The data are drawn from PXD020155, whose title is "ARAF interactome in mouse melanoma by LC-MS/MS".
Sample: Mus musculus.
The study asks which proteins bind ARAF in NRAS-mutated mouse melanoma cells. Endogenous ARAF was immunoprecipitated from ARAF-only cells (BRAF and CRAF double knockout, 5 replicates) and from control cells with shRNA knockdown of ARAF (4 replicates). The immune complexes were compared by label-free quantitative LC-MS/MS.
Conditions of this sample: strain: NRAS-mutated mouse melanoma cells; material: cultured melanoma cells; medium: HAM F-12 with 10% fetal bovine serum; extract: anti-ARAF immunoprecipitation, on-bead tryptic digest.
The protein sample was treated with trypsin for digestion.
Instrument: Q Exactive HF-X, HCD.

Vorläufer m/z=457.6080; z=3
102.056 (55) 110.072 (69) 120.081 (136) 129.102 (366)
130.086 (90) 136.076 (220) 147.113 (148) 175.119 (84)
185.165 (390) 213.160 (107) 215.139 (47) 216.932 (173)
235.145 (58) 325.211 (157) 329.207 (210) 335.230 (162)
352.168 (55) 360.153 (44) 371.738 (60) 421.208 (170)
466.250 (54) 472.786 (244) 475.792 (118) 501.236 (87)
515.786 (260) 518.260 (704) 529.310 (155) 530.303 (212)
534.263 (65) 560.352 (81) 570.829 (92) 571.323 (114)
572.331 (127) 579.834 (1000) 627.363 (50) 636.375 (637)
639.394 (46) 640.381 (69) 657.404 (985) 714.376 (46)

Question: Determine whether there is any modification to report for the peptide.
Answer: Modifications to report: none.

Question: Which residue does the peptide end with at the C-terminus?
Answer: It is lysine (K).

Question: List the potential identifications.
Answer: VLVDVERGRTVK
Est. probability: 99%

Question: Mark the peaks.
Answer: 147.113 y1; 560.352 y5; 472.786 y8²⁺; 530.303 y9²⁺; 579.834 y10²⁺; 636.375 y11²⁺; 213.160 b2; 129.102 y1-H2O; 130.086 y1-NH3; 570.829 y10-H2O²⁺; 571.323 y10-NH3²⁺; 185.165 a2; 102.056 imm(E)